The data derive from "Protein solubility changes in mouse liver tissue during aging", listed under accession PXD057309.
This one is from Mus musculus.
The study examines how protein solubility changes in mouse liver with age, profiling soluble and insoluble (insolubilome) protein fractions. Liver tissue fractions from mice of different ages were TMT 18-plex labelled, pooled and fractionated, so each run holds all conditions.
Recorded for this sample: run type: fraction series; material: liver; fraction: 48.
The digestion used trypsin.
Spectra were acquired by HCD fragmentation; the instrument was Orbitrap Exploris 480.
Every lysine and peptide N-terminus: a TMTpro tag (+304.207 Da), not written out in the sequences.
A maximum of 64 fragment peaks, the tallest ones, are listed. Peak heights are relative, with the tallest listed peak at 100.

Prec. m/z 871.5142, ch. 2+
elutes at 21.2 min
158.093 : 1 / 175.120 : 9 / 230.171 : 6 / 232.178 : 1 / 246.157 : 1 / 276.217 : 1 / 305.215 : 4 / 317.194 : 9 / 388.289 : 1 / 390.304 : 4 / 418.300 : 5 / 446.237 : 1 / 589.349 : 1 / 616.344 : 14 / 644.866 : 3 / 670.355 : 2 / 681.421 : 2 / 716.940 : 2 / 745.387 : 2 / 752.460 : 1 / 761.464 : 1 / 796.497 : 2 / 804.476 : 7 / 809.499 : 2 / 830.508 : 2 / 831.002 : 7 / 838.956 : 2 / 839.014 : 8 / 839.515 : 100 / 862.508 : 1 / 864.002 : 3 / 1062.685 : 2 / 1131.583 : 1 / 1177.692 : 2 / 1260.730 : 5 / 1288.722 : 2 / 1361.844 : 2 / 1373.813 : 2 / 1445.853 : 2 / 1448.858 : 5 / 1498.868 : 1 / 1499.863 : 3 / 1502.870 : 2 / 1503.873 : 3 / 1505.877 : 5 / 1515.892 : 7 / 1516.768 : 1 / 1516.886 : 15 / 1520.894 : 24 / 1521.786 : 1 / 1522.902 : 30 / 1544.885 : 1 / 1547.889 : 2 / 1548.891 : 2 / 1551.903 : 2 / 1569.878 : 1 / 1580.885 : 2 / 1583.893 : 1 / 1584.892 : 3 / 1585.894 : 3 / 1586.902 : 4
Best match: LM(ox)KEGLEAAR
Confidence: strong
PTMs: oxidation on M2; Chemical formula: C63[13C]14H134N16[15N]4O22S; Calculated monoisotopic mass: 1741.0053 Da; Share of listed intensity explained: 47%; Protein match: Betaine--homocysteine S-methyltransferase 1 (Bhmt, O35490); Species: Mus musculus; Precursor neutral mass: 1741.014 Da
Assigned peaks:
158.093 : 1 y1-NH3 / 175.120 : 9 y1 / 230.171 : 6 n/a / 232.178 : 1 n/a / 246.157 : 1 y2 / 276.217 : 1 n/a / 305.215 : 4 intact tag / 317.194 : 9 y3 / 388.289 : 1 n/a / 390.304 : 4 a1 / 418.300 : 5 b1 / 446.237 : 1 y4 / 589.349 : 1 y8++ / 616.344 : 14 y6 / 644.866 : 3 n/a / 670.355 : 2 n/a / 681.421 : 2 n/a / 716.940 : 2 n/a / 745.387 : 2 y7 / 752.460 : 1 n/a / 761.464 : 1 n/a / 796.497 : 2 n/a / 804.476 : 7 n/a / 809.499 : 2 n/a / 830.508 : 2 n/a / 831.002 : 7 n/a / 838.956 : 2 n/a / 839.014 : 8 n/a / 839.515 : 100 parent-CH4SO++ / 862.508 : 1 parent-H2O++ / 864.002 : 3 n/a / 1062.685 : 2 b4-CH4SO / 1131.583 : 1 n/a / 1177.692 : 2 y8 / 1260.730 : 5 y9-CH4SO / 1288.722 : 2 n/a / 1361.844 : 2 n/a / 1373.813 : 2 n/a / 1445.853 : 2 n/a / 1448.858 : 5 n/a / 1498.868 : 1 n/a / 1499.863 : 3 n/a / 1502.870 : 2 n/a / 1503.873 : 3 n/a / 1505.877 : 5 n/a / 1515.892 : 7 n/a / 1516.768 : 1 n/a / 1516.886 : 15 n/a / 1520.894 : 24 n/a / 1521.786 : 1 n/a / 1522.902 : 30 n/a / 1544.885 : 1 n/a / 1547.889 : 2 n/a / 1548.891 : 2 n/a / 1551.903 : 2 n/a / 1569.878 : 1 n/a / 1580.885 : 2 n/a / 1583.893 : 1 n/a / 1584.892 : 3 n/a / 1585.894 : 3 n/a / 1586.902 : 4 n/a